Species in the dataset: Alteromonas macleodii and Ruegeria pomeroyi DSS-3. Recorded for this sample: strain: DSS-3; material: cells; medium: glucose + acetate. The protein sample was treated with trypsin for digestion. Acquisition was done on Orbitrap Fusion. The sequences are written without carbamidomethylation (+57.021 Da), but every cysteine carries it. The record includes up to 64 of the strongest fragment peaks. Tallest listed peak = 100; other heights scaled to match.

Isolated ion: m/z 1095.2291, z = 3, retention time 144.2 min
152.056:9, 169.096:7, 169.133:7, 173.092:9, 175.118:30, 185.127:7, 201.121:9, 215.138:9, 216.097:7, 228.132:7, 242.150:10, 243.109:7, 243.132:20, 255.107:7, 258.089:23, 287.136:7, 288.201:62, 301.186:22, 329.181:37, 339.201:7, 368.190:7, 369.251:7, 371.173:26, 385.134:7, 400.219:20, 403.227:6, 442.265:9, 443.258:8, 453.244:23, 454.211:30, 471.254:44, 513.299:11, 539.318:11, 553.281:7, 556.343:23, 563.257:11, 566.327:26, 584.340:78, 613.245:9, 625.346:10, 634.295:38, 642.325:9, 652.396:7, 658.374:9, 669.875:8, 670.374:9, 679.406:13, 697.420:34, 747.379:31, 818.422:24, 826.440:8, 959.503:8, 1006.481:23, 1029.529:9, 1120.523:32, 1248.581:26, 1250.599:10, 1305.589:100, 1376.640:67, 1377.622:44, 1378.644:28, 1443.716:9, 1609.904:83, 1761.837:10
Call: LSGAIAALPCLTVAALNGTLAGGANGMALACDLR
Estimated confidence: high
Chemical formula: C139H239N41O44S3
Theoretical neutral mass: 3282.6887 Da
Mass error: -7.1 ppm
Bonds covered: 19 of 33
Organism: Ruegeria pomeroyi
Order not fixed by the main ion series: L1-S2, G3-A4, P9-L16, N17-L20, G23-A24, G26-M27
Ions assigned:
m/z 175.12: y1
m/z 185.13: internal-AI
m/z 201.12: b2
m/z 215.14: internal-LT
m/z 216.10: internal-SGA
m/z 228.13: internal-LN
m/z 242.15: internal-GAI
m/z 243.11: internal-GAN
m/z 258.09: internal-PC
m/z 288.20: y2
m/z 301.19: a4
m/z 329.18: b4
m/z 369.25: internal-IAAL
m/z 371.17: internal-LPC
m/z 403.23: y3
m/z 442.27: b5
m/z 513.30: b6
m/z 556.34: a7
m/z 563.26: y4
m/z 566.33: b7-H2O
m/z 584.34: b7
m/z 634.30: y5
m/z 642.33: internal-PCLTVA
m/z 679.41: b8-H2O
m/z 697.42: b8
m/z 747.38: y6
m/z 818.42: y7
m/z 1006.48: y9
m/z 1120.52: y10
m/z 1248.58: y12
m/z 1305.59: y13
m/z 1376.64: y14
m/z 1761.84: y18